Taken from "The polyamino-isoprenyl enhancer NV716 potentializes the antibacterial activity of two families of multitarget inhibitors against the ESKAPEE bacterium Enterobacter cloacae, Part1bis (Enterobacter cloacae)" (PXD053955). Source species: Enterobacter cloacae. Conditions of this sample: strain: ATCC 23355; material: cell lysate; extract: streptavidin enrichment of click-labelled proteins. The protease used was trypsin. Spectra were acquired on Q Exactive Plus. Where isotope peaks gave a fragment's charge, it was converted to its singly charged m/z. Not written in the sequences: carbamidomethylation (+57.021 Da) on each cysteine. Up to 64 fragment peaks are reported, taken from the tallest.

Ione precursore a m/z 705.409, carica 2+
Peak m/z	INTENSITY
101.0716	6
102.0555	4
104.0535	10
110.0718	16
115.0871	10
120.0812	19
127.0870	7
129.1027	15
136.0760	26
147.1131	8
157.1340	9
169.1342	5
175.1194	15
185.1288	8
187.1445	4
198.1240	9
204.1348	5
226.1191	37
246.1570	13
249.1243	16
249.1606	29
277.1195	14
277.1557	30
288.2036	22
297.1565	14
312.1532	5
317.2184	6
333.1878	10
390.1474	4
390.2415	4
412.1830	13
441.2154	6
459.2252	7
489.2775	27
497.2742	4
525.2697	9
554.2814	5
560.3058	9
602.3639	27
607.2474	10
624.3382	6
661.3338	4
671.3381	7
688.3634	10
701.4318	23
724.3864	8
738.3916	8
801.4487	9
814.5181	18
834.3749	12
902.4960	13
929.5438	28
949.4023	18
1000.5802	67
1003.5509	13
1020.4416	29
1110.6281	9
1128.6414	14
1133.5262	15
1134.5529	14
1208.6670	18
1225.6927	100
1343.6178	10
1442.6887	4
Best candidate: LAPQADLVIGVGTR
Estimated probability: 0.99
Not ruled out: none
Mods: none | Chemical formula: C62H108N18O19 | Order not fixed by the main ion series: L1-A2, G10-V11, G12-T13
Peaks accounted for: 101.0716 [imm. Q], 157.1340 [a2], 175.1194 [y1], 185.1288 [b2], 297.1565 [int(APQ)], 333.1878 [y3], 412.1830 [int(PQAD)], 489.2775 [y5], 525.2697 [int(PQADL)], 602.3639 [y6], 624.3382 [int(PQADLV)], 701.4318 [y7], 814.5181 [y8], 929.5438 [y9], 1000.5802 [y10], 1110.6281 [y11-H2O], 1128.6414 [y11], 1208.6670 [y12-NH3], 1225.6927 [y12]